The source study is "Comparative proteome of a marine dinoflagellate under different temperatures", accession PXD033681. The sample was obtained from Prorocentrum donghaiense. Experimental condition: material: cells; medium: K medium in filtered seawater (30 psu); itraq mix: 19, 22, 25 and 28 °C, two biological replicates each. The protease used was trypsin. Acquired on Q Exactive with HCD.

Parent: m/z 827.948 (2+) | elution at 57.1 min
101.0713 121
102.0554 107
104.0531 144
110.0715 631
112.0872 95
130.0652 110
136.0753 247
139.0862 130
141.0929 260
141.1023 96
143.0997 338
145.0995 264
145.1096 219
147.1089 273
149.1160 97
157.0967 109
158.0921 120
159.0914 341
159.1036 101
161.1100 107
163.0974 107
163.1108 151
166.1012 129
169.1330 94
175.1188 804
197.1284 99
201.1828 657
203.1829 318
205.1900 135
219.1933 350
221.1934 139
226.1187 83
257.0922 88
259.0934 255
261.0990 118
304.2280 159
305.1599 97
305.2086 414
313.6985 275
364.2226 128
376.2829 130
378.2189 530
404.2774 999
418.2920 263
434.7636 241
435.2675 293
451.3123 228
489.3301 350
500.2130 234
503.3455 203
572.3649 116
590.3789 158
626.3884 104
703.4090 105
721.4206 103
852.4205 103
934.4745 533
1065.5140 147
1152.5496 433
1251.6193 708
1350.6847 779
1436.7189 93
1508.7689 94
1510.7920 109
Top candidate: [iTRAQ8plex]-VVSMPSWELFR (secure)
Mods: an iTRAQ 8-plex tag on the N-terminus; Cleavages seen: 6 of 10; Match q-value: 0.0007; Neutral mass: 1653.881 Da; Order not shown by the fragments: P5-E8, L9-F10
Ion assignments:
102.0554: immonium E
104.0531: immonium M
112.0872: immonium R-NH3
158.0921: y1-NH3
159.0914: immonium W
175.1188: y1
305.1599: y2-NH3
305.2086: intact tag
376.2829: a1
404.2774: b1
435.2675: y3
500.2130: int(PSWE)
503.3455: b2
572.3649: b3-H2O
590.3789: b3
703.4090: b4-H2O
721.4206: b4
934.4745: y7
1065.5140: y8
1152.5496: y9
1251.6193: y10